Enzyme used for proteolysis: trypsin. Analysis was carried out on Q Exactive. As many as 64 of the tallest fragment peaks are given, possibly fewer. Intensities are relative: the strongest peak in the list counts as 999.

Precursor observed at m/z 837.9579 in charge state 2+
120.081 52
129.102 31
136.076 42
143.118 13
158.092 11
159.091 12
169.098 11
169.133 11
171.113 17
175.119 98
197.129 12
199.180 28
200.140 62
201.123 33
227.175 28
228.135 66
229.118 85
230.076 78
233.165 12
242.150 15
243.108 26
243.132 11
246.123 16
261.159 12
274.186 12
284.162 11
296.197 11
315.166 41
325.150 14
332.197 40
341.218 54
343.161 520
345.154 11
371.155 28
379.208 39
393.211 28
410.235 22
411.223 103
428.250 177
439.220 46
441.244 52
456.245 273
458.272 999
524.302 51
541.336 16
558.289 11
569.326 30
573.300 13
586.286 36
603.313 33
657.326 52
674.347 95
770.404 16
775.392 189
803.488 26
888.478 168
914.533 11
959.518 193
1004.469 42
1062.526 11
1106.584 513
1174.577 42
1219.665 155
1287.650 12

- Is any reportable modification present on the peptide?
  Modifications to report: none.

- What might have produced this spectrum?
  IDNLIFAITTDPSVR
Est. probability: 99%

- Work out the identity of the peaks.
  175.119 → y1 +R
274.186 → y2 +V
458.272 → y4 +PS
573.300 → y5 +D
674.347 → y6 +T
775.392 → y7 +T
888.478 → y8 +I
959.518 → y9 +A
1106.584 → y10 +F
1219.665 → y11 +I
229.118 → b2 +ID
343.161 → b3 +N
456.245 → b4 +L
569.326 → b5 +I
158.092 → y1-NH3
441.244 → y4-NH3
657.326 → y6-NH3
325.150 → b3-H2O
439.220 → b4-NH3
770.404 → b7-NH3
201.123 → a2
315.166 → a3
428.250 → a4
541.336 → a5
199.180 → internal LI-CO
200.140 → internal NL-CO
227.175 → internal LI
228.135 → internal NL
230.076 → internal DN
233.165 → internal IF-CO
261.159 → internal IF
284.162 → internal PSV
332.197 → internal IFA
341.218 → internal NLI
120.081 → Imm-F

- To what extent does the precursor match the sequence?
  We calculate m/z 837.9567, so the error is +1.4 ppm.